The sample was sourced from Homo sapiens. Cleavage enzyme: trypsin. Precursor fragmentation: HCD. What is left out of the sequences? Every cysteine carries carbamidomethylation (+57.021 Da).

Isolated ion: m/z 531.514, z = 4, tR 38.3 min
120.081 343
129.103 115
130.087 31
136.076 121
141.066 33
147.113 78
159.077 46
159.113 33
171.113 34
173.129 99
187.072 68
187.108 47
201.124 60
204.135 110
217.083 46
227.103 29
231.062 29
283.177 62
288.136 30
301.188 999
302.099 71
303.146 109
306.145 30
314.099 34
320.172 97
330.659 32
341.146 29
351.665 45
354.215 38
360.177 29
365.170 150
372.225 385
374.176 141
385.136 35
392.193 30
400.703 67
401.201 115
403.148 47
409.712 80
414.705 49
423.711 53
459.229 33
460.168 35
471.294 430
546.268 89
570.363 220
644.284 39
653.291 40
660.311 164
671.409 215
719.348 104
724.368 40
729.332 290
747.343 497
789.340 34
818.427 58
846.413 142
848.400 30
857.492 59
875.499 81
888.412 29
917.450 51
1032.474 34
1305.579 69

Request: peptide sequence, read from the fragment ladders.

Neutral precursor mass: 2122.027 Da, from m/z 531.514 at charge 4+.

In the y series, reading runs from the C-terminus and begins at water plus a proton (19.018):
y1 147.113: +128.095 = K
y2 204.135: +57.022 = G
y3 301.188: +97.053 = P
y4 372.225: +71.037 = A
y5 471.294: +99.069 = V
y6 570.363: +99.069 = V
y7 671.409: +101.046 = T
y9 875.499: +204.090 = a gap (could be F + G, in either order)
Intact peptide (MH+) less the final y ion: 1247.54 = a stretch that the mass alone does not identify

Reading from the N-terminal end, the b series starts at a proton (1.007):
b2 320.172: +319.165 = a gap (could be R + Y, in either order)
b4 546.268: +226.096 = a gap (could be E + P, in either order)
b5 660.311: +114.043 = N
b6 747.343: +87.032 = S
b7 846.413: +99.070 = V
b8 917.450: +71.037 = A
b9 1032.474: +115.024 = a mass that would fit D
b(n) 1305.579: +273.105 = a gap (could be C(+57.02) + L/I, or S + W, in either order)

b 1032.474 plus y 875.499 differs from the neutral mass plus two protons by 216.07 = a gap (could be D + T, or E + S, in either order)
b 1305.579 plus y 875.499 differs from the neutral mass plus two protons by 57.04 = G
b 1305.579 plus y 671.409 differs from the neutral mass plus two protons by 147.05 = F

That gives <319.165><226.096>NSVA<115.024><216.07>GFTVVAPGK; these steps do not settle the rest.

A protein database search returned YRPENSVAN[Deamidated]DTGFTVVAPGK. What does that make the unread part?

YR weighs 319.164, for the gap of 319.165.
PE weighs 226.095, for the gap of 226.096.
N[Deamidated] weighs 115.027, for the gap of 115.024.
DT weighs 216.075, for the gap of 216.07.
Total: 2122.033 Da calculated, 2122.027 Da from the precursor.

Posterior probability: 99%
Interpreted peaks: y1 +K = 147.113, y2 +G = 204.135, y3 +P = 301.188, y4 +A = 372.225, y5 +V = 471.294, y6 +V = 570.363, y7 +T = 671.409, y9 +GF = 875.499, b2 +YR = 320.172, b4 +PE = 546.268, b5 +N = 660.311, b5(2+) = 330.659, b6 +S = 747.343, b6(2+) = 374.176, b7 +V = 846.413, b7(2+) = 423.711, b8 +A = 917.450, b8(2+) = 459.229, b9 +N[Deamidated] = 1032.474, b12 +DTG = 1305.579, b12(2+) = 653.291, y1-H2O = 129.103, y1-NH3 = 130.087, y2-NH3 = 187.108, y3-H2O = 283.177, y4-H2O = 354.215, y9-H2O = 857.492, b2-NH3 = 303.146, b6-H2O = 729.332, b6-H2O(2+) = 365.170, b7-H2O(2+) = 414.705, b12-H2O(2+) = 644.284, a6 = 719.348, internal-TG-H2O = 141.066, internal-TG = 159.077, internal-VA = 171.113, internal-TV-CO = 173.129, internal-AN[Deamidated] = 187.072, internal-TV = 201.124, internal-DT = 217.083, internal-PE = 227.103, internal-N[Deamidated]D = 231.062, internal-TGF-H2O = 288.136, internal-AN[Deamidated]D = 302.099, internal-TGF = 306.145, internal-PEN = 341.146, internal-AN[Deamidated]DT = 403.148, imm F = 120.081, imm Y = 136.076